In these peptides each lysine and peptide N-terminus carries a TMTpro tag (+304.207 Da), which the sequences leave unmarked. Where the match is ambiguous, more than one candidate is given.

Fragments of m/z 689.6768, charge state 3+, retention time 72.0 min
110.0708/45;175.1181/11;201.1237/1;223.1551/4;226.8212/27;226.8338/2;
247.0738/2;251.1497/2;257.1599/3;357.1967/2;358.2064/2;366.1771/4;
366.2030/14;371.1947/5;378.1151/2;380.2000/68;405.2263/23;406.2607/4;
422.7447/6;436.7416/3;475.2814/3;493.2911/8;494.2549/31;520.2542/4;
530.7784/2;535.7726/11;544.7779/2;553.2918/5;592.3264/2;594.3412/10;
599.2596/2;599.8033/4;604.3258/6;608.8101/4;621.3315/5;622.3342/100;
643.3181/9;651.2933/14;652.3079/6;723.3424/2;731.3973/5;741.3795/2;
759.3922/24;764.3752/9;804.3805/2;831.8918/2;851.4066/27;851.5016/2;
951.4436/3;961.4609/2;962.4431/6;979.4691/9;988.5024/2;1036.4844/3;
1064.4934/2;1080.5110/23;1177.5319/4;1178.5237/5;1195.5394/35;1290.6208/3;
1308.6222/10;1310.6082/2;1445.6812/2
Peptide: TSEHIDTQSIMDMVR
Confidence: firm
Not ruled out: none
PTMs: only the fixed ones | Calculated monoisotopic mass: 2066.0097 Da | Precursor mass error: -0.6 ppm | Protein match: Penicillin-binding protein activator LpoB (Bd0220, Q6MR79) | Position in protein: 105-119 | Measured neutral mass: 2066.009 Da
Matched peaks:
110.0708/45 H immonium;175.1181/11 y_1;201.1237/1 int(SI);223.1551/4 int(HI-CO);226.8212/27 unknown;226.8338/2 unknown;
247.0738/2 int(MD);251.1497/2 int(HI);257.1599/3 y_2-NH3;357.1967/2 unknown;358.2064/2 unknown;366.1771/4 int(HID);
366.2030/14 unknown;371.1947/5 b_4-H2O 2+;378.1151/2 int(MDM);380.2000/68 b_4 2+;405.2263/23 y_3;406.2607/4 b_1;
422.7447/6 unknown;436.7416/3 b_5 2+;475.2814/3 b_2-H2O;493.2911/8 b_2;494.2549/31 b_6 2+;520.2542/4 y_4;
530.7784/2 unknown;535.7726/11 b_7-H2O 2+;544.7779/2 b_7 2+;553.2918/5 unknown;592.3264/2 unknown;594.3412/10 a_3;
599.2596/2 unknown;599.8033/4 b_8-H2O 2+;604.3258/6 b_3-H2O;608.8101/4 b_8 2+;621.3315/5 unknown;622.3342/100 b_3;
643.3181/9 b_9-H2O 2+;651.2933/14 y_5;652.3079/6 unknown;723.3424/2 y_12 2+;731.3973/5 a_4;741.3795/2 b_4-H2O;
759.3922/24 b_4;764.3752/9 y_6;804.3805/2 unknown;831.8918/2 b_12 2+;851.4066/27 y_7;851.5016/2 unknown;
951.4436/3 unknown;961.4609/2 y_8-H2O;962.4431/6 y_8-NH3;979.4691/9 y_8;988.5024/2 unknown;1036.4844/3 unknown;
1064.4934/2 unknown;1080.5110/23 y_9;1177.5319/4 y_10-H2O;1178.5237/5 y_10-NH3;1195.5394/35 y_10;1290.6208/3 y_11-H2O;
1308.6222/10 y_11;1310.6082/2 unknown;1445.6812/2 y_12

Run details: Sampled organism(s): Bdellovibrio bacteriovorus HD100. Sample details: strain: HD100 and K-12 MG1655; material: cell pellet; genotype: wild type; medium: Ca/HEPES buffer. Digestion protease: trypsin. Which instrument? Orbitrap Fusion Lumos.